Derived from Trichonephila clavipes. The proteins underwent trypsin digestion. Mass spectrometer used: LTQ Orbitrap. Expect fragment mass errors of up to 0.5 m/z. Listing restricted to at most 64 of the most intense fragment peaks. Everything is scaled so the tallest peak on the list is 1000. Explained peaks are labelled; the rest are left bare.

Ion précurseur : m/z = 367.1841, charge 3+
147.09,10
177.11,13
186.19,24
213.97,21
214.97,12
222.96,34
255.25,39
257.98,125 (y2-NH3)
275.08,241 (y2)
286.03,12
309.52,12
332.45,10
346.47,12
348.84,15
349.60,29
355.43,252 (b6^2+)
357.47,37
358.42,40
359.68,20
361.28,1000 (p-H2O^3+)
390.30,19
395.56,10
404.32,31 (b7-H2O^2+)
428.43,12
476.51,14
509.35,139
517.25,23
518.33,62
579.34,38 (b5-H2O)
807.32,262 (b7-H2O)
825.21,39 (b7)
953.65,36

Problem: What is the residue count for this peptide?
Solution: 9 residues in total.

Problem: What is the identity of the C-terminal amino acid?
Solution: K, lysine.

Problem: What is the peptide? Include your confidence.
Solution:
1) EDHTNLDKK - secure

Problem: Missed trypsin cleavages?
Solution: Missed cleavage count: 1; located after K8.

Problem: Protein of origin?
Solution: Uncharacterized protein (TNCV_844411, A0A8X7BLG6), residues 847 to 855.

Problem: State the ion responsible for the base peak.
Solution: The ion observed at m/z 361.28 is p-H2O^3+. It represents the whole peptide after loss of water.

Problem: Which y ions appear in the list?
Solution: y2.